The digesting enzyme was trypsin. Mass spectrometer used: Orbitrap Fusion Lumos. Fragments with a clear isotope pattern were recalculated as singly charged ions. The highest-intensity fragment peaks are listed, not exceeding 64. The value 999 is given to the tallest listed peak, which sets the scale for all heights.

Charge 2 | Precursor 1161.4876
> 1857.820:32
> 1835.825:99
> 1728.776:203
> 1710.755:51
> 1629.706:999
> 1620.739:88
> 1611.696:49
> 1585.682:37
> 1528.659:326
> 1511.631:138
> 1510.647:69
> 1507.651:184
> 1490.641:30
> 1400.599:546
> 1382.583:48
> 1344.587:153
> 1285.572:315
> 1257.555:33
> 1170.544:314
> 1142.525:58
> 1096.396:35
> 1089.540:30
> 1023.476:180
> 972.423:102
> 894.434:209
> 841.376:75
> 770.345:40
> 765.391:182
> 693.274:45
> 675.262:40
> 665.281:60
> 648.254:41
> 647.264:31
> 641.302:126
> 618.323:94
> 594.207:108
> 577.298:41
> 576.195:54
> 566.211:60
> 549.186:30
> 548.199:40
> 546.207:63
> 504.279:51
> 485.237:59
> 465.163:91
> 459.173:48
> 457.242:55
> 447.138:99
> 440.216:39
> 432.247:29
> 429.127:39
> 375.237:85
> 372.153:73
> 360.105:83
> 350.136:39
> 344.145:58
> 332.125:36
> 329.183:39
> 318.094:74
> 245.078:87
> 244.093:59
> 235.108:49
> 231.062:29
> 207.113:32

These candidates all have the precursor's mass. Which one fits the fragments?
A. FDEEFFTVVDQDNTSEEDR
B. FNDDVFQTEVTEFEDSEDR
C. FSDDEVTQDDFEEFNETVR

Choice C (FSDDEVTQDDFEEFNETVR). How many b and y ions does each candidate match? 1 for A, 0 for B and 18 for C.

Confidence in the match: almost certain, 99%
Assigned peaks: [(207.113, "a2"), (231.062, "int(DD)"), (235.108, "b2"), (244.093, "int(QD)"), (245.078, "int(DE)"), (318.094, "int(SDD)"), (329.183, "int(VTQ)"), (332.125, "b3-H2O"), (344.145, "int(DEV)"), (350.136, "b3"), (360.105, "int(DDE)"), (375.237, "y3"), (447.138, "int(SDDE)"), (459.173, "int(DDEV)"), (465.163, "b4"), (504.279, "y4"), (566.211, "a5"), (576.195, "b5-H2O"), (594.207, "b5"), (618.323, "y5"), (665.281, "a6"), (675.262, "b6-H2O"), (693.274, "b6"), (765.391, "y6"), (894.434, "y7"), (1023.476, "y8"), (1170.544, "y9"), (1285.572, "y10"), (1382.583, "y11-H2O"), (1400.599, "y11"), (1510.647, "y12-H2O"), (1511.631, "y12-NH3"), (1528.659, "y12"), (1611.696, "y13-H2O"), (1629.706, "y13"), (1710.755, "y14-H2O"), (1728.776, "y14"), (1857.820, "y15")]